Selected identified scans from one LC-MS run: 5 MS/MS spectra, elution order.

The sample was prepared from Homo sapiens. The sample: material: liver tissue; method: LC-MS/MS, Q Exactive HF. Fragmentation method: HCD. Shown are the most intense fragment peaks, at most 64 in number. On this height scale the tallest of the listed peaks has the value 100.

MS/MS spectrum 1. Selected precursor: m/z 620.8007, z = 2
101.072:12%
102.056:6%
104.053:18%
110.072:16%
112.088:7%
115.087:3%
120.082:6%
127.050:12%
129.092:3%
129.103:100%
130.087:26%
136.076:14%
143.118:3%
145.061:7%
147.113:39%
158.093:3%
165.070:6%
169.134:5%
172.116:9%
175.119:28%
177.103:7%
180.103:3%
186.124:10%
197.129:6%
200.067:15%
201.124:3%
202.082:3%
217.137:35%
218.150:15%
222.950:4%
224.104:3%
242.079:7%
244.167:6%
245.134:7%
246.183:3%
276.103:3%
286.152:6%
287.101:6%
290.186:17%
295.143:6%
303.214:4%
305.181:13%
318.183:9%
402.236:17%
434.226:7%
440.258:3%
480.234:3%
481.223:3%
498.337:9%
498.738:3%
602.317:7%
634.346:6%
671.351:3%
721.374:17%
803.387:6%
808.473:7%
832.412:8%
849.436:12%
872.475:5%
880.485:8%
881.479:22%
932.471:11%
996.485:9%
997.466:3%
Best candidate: MLM[Oxidation]QSTVESAK - secure
Elemental formula: C50H89N13O19S2 | Error: +2.4 ppm | Bond coverage: 8 of 10 | Protein's organism: Homo sapiens
Identified fragments:
101.072:12% = imm(Q)
102.056:6% = imm(E)
104.053:18% = imm(M)
110.072:16% = n/a
112.088:7% = n/a
115.087:3% = n/a
120.082:6% = n/a
127.050:12% = n/a
129.092:3% = n/a
129.103:100% = y1-H2O
130.087:26% = y1-NH3
136.076:14% = n/a
143.118:3% = n/a
145.061:7% = n/a
147.113:39% = y1
158.093:3% = n/a
165.070:6% = n/a
169.134:5% = n/a
172.116:9% = n/a
175.119:28% = n/a
177.103:7% = n/a
180.103:3% = n/a
186.124:10% = n/a
197.129:6% = n/a
200.067:15% = n/a
201.124:3% = y2-NH3
202.082:3% = n/a
217.137:35% = a2
218.150:15% = y2
222.950:4% = n/a
224.104:3% = n/a
242.079:7% = n/a
244.167:6% = n/a
245.134:7% = b2
246.183:3% = n/a
276.103:3% = n/a
286.152:6% = n/a
287.101:6% = n/a
290.186:17% = n/a
295.143:6% = n/a
303.214:4% = n/a
305.181:13% = y3
318.183:9% = n/a
402.236:17% = n/a
434.226:7% = y4
440.258:3% = n/a
480.234:3% = n/a
481.223:3% = n/a
498.337:9% = n/a
498.738:3% = y9++
602.317:7% = n/a
634.346:6% = y6
671.351:3% = n/a
721.374:17% = y7
803.387:6% = n/a
808.473:7% = n/a
832.412:8% = y8-NH3
849.436:12% = y8
872.475:5% = n/a
880.485:8% = n/a
881.479:22% = n/a
932.471:11% = y9-CH4SO
996.485:9% = n/a
997.466:3% = n/a

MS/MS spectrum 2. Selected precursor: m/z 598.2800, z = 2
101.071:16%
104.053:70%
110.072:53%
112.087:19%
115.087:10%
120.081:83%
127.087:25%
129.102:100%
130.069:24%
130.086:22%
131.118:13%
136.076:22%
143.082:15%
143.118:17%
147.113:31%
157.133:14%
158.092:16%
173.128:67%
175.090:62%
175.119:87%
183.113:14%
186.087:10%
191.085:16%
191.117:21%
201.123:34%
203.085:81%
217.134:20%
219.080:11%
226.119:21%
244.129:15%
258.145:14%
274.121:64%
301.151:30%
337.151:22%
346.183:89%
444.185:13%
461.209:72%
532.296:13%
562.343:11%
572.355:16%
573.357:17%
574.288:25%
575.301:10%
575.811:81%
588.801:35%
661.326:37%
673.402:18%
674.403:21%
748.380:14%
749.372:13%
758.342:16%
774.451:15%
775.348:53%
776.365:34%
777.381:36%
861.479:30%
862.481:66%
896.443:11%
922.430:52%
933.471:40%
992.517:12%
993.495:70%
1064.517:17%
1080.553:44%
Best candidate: MAAFNSIN[Deamidated]GNR - probable
Elemental formula: C49H78N16O17S | Error: +0.2 ppm | Bond coverage: 8 of 10 | Protein's organism: Homo sapiens
Identified fragments:
101.071:16% = n/a
104.053:70% = imm(M)
110.072:53% = n/a
112.087:19% = imm(R-NH3)
115.087:10% = n/a
120.081:83% = imm(F)
127.087:25% = n/a
129.102:100% = n/a
130.069:24% = n/a
130.086:22% = n/a
131.118:13% = n/a
136.076:22% = n/a
143.082:15% = n/a
143.118:17% = n/a
147.113:31% = n/a
157.133:14% = n/a
158.092:16% = y1-NH3
173.128:67% = n/a
175.090:62% = a2
175.119:87% = y1
183.113:14% = n/a
186.087:10% = n/a
191.085:16% = n/a
191.117:21% = n/a
201.123:34% = n/a
203.085:81% = b2
217.134:20% = n/a
219.080:11% = n/a
226.119:21% = n/a
244.129:15% = n/a
258.145:14% = n/a
274.121:64% = b3
301.151:30% = n/a
337.151:22% = n/a
346.183:89% = y3
444.185:13% = y4-NH3
461.209:72% = y4
532.296:13% = n/a
562.343:11% = n/a
572.355:16% = n/a
573.357:17% = n/a
574.288:25% = y5
575.301:10% = n/a
575.811:81% = n/a
588.801:35% = n/a
661.326:37% = y6
673.402:18% = n/a
674.403:21% = n/a
748.380:14% = n/a
749.372:13% = n/a
758.342:16% = y7-NH3
774.451:15% = n/a
775.348:53% = n/a
776.365:34% = n/a
777.381:36% = n/a
861.479:30% = n/a
862.481:66% = n/a
896.443:11% = n/a
922.430:52% = y8
933.471:40% = n/a
992.517:12% = n/a
993.495:70% = n/a
1064.517:17% = y10
1080.553:44% = n/a

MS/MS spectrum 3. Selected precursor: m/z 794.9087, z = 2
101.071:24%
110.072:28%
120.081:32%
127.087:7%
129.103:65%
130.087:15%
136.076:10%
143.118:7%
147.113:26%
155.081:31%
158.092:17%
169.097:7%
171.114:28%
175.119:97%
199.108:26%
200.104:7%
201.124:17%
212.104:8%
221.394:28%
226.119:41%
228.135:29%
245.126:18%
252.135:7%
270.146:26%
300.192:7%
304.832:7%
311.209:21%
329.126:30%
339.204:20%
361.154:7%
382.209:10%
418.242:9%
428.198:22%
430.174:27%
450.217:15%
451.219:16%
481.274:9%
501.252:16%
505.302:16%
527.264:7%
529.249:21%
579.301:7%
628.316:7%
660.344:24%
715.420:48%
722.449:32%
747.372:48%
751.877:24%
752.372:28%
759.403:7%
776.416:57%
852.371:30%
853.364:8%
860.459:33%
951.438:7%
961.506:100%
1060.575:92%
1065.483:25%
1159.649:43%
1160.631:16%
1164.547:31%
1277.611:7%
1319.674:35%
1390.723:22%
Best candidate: TPAC[Carbamidomethyl]VVTLSGNQSVR - secure
Elemental formula: C65H113N21O23S | Error: -0.7 ppm | Bond coverage: 9 of 14 | Protein's organism: Homo sapiens
Identified fragments:
101.071:24% = imm(Q)
110.072:28% = n/a
120.081:32% = n/a
127.087:7% = n/a
129.103:65% = n/a
130.087:15% = n/a
136.076:10% = n/a
143.118:7% = n/a
147.113:26% = n/a
155.081:31% = n/a
158.092:17% = y1-NH3
169.097:7% = internal-PA
171.114:28% = a2
175.119:97% = y1
199.108:26% = b2
200.104:7% = n/a
201.124:17% = internal-VT
212.104:8% = n/a
221.394:28% = n/a
226.119:41% = n/a
228.135:29% = n/a
245.126:18% = n/a
252.135:7% = b3-H2O
270.146:26% = b3
300.192:7% = internal-VVT
304.832:7% = n/a
311.209:21% = n/a
329.126:30% = internal-PAC[Carbamidomethyl]
339.204:20% = n/a
361.154:7% = n/a
382.209:10% = n/a
418.242:9% = n/a
428.198:22% = internal-PAC[Carbamidomethyl]V
430.174:27% = b4
450.217:15% = n/a
451.219:16% = n/a
481.274:9% = n/a
501.252:16% = a5
505.302:16% = n/a
527.264:7% = internal-PAC[Carbamidomethyl]VV
529.249:21% = b5
579.301:7% = n/a
628.316:7% = b6
660.344:24% = y6
715.420:48% = n/a
722.449:32% = n/a
747.372:48% = y7
751.877:24% = n/a
752.372:28% = n/a
759.403:7% = n/a
776.416:57% = n/a
852.371:30% = n/a
853.364:8% = n/a
860.459:33% = y8
951.438:7% = n/a
961.506:100% = y9
1060.575:92% = y10
1065.483:25% = n/a
1159.649:43% = y11
1160.631:16% = n/a
1164.547:31% = n/a
1277.611:7% = n/a
1319.674:35% = y12
1390.723:22% = y13

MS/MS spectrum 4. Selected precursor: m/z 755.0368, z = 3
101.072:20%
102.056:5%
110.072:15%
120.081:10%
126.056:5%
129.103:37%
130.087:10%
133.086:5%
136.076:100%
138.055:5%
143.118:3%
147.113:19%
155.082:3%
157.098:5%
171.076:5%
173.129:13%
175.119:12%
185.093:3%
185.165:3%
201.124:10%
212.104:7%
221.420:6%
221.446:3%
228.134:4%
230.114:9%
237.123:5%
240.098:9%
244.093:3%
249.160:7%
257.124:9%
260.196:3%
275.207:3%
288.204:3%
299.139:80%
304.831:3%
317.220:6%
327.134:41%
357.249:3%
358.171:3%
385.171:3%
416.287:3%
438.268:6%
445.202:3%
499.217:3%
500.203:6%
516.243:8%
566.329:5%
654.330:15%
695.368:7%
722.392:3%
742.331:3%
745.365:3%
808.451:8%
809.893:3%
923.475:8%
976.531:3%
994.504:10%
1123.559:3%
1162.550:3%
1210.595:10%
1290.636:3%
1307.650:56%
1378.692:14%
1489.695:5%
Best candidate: YYISTQQAPSEADLEQYKK picked at isotope +1 - probable
Elemental formula: C101H152N24O35 | Bond coverage: 13 of 18 | Protein's organism: Homo sapiens
Identified fragments:
101.072:20% = imm(Q)
102.056:5% = imm(E)
110.072:15% = n/a
120.081:10% = n/a
126.056:5% = n/a
129.103:37% = y1-H2O
130.087:10% = y1-NH3
133.086:5% = n/a
136.076:100% = imm(Y)
138.055:5% = n/a
143.118:3% = n/a
147.113:19% = y1
155.082:3% = n/a
157.098:5% = internal-PS-CO
171.076:5% = n/a
173.129:13% = internal-IS-CO
175.119:12% = n/a
185.093:3% = internal-PS
185.165:3% = n/a
201.124:10% = internal-IS
212.104:7% = internal-TQ-H2O
221.420:6% = n/a
221.446:3% = n/a
228.134:4% = n/a
230.114:9% = internal-TQ
237.123:5% = n/a
240.098:9% = n/a
244.093:3% = n/a
249.160:7% = n/a
257.124:9% = internal-QQ
260.196:3% = n/a
275.207:3% = y2
288.204:3% = n/a
299.139:80% = a2
304.831:3% = n/a
317.220:6% = n/a
327.134:41% = b2
357.249:3% = n/a
358.171:3% = internal-TQQ
385.171:3% = internal-APSE
416.287:3% = n/a
438.268:6% = y3
445.202:3% = internal-STQQ
499.217:3% = n/a
500.203:6% = n/a
516.243:8% = n/a
566.329:5% = y4
654.330:15% = y11++
695.368:7% = y5
722.392:3% = n/a
742.331:3% = n/a
745.365:3% = y13-NH3++
808.451:8% = y6
809.893:3% = n/a
923.475:8% = y7
976.531:3% = n/a
994.504:10% = y8
1123.559:3% = y9
1162.550:3% = n/a
1210.595:10% = y10
1290.636:3% = y11-NH3
1307.650:56% = y11
1378.692:14% = y12
1489.695:5% = y13-NH3

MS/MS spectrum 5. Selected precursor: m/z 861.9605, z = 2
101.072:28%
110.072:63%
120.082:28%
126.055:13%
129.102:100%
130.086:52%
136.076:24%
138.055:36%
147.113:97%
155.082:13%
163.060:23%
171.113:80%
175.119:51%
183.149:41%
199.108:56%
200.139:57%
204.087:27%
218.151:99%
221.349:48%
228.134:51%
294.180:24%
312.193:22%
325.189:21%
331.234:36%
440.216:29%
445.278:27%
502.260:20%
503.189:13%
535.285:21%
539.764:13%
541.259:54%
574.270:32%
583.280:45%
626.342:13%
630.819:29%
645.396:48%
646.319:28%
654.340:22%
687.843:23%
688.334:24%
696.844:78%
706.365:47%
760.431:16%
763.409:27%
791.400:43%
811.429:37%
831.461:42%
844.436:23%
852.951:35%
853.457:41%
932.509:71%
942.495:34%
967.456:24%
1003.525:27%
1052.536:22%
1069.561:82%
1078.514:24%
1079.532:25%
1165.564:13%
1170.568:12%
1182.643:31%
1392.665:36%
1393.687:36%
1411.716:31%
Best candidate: TPINDLHTADSLNLAK - probable
Elemental formula: C74H123N21O26 | Error: +6.7 ppm | Bond coverage: 14 of 15 | Protein's organism: Homo sapiens
Identified fragments:
101.072:28% = n/a
110.072:63% = imm(H)
120.082:28% = n/a
126.055:13% = n/a
129.102:100% = y1-H2O
130.086:52% = y1-NH3
136.076:24% = n/a
138.055:36% = n/a
147.113:97% = y1
155.082:13% = n/a
163.060:23% = n/a
171.113:80% = a2
175.119:51% = n/a
183.149:41% = n/a
199.108:56% = b2
200.139:57% = y2-H2O
204.087:27% = n/a
218.151:99% = y2
221.349:48% = n/a
228.134:51% = internal-IN
294.180:24% = b3-H2O
312.193:22% = b3
325.189:21% = internal-PIN
331.234:36% = y3
440.216:29% = internal-PIND
445.278:27% = y4
502.260:20% = n/a
503.189:13% = n/a
535.285:21% = y10++
539.764:13% = b10++
541.259:54% = b5
574.270:32% = b11-H2O++
583.280:45% = b11++
626.342:13% = n/a
630.819:29% = b12-H2O++
645.396:48% = y6
646.319:28% = n/a
654.340:22% = b6
687.843:23% = b13-H2O++
688.334:24% = b13-NH3++
696.844:78% = b13++
706.365:47% = y13++
760.431:16% = y7
763.409:27% = a7
791.400:43% = b7
811.429:37% = y15++
831.461:42% = y8
844.436:23% = n/a
852.951:35% = prec-H2O++
853.457:41% = prec-NH3++
932.509:71% = y9
942.495:34% = n/a
967.456:24% = n/a
1003.525:27% = n/a
1052.536:22% = y10-NH3
1069.561:82% = y10
1078.514:24% = b10
1079.532:25% = n/a
1165.564:13% = b11
1170.568:12% = n/a
1182.643:31% = y11
1392.665:36% = b13
1393.687:36% = y13-H2O
1411.716:31% = y13